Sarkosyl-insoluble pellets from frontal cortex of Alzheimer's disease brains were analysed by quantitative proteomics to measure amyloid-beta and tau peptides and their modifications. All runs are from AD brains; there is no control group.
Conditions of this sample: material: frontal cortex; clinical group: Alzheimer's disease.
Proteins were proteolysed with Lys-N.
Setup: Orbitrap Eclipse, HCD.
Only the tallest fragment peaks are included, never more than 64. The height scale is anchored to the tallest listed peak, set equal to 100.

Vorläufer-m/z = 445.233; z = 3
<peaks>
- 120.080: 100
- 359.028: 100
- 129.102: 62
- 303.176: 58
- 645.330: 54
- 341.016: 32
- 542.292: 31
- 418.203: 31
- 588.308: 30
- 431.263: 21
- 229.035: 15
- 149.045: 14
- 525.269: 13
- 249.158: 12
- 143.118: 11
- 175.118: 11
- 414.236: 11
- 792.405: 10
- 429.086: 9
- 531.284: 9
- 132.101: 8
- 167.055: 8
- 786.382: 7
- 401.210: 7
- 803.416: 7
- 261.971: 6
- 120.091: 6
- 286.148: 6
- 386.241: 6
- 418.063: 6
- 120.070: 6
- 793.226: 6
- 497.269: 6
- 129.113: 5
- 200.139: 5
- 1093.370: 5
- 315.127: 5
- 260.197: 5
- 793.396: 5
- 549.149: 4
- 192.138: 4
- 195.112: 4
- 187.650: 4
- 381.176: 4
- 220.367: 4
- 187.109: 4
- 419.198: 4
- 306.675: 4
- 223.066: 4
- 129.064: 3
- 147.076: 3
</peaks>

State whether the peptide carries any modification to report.
The answer is no.

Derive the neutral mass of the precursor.
Neutral mass = 3 × (m/z − 1.00728) = 1332.677 Da.

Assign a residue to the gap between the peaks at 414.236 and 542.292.
Gap 128.056: glutamine (Q), residue mass 128.059.

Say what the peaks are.
175.118 y1 +R
303.176 y2 +Q
418.203 y3 +D
531.284 y4 +I
588.308 y5 +G
645.330 y6 +G
792.405 y7 +F
414.236 b4
542.292 b5 +Q
286.148 y2-NH3
525.269 b5-NH3
786.382 b8-NH3
386.241 a4
315.127 internal DAQ
120.080 immonium F
129.113 immonium R

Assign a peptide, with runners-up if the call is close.
KVDAQFGGIDQR [99%]

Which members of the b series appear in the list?
b4 and b5.

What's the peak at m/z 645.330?
You are looking at y6 at m/z 645.330, which corresponds to the last 6 residues (GGIDQR), charge 1+.

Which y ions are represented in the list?
y1, y2, y3, y4, y5, y6 and y7.